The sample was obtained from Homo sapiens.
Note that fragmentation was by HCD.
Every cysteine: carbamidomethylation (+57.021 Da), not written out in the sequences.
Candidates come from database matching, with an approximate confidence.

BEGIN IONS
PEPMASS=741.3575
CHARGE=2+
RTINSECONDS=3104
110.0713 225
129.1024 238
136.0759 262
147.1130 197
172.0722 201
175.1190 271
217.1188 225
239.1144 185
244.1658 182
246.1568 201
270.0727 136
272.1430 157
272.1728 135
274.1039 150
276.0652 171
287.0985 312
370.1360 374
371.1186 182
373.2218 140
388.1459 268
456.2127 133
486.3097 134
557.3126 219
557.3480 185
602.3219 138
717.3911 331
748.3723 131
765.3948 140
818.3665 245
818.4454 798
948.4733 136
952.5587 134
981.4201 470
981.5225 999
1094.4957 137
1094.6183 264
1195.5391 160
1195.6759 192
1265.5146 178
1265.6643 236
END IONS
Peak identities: 217.12 -> y2, 373.22 -> y3, 486.31 -> y4, 557.35 -> y5, 172.07 -> b2, 287.10 -> b3, 388.15 -> b4, 270.07 -> b3-NH3, 370.14 -> b4-H2O, 371.12 -> b4-NH3, 274.10 -> int GDT, 136.08 -> Y immonium
Suggested sequence: NGDTLYTCALRPT, very strong
Formula: C62H100N18O22S; Monoisotopic mass: 1480.6980 Da; Backbone bonds with an ion: 7 of 12; Source protein: 3 beta-hydroxysteroid dehydrogenase/Delta 5-->4-isomerase type 2 (HSD3B2, P26439); Protein's organism: Homo sapiens; Precursor neutral mass: 1480.700 Da; Order not shown by the fragments: N1-G2, L5-C8, P12-T13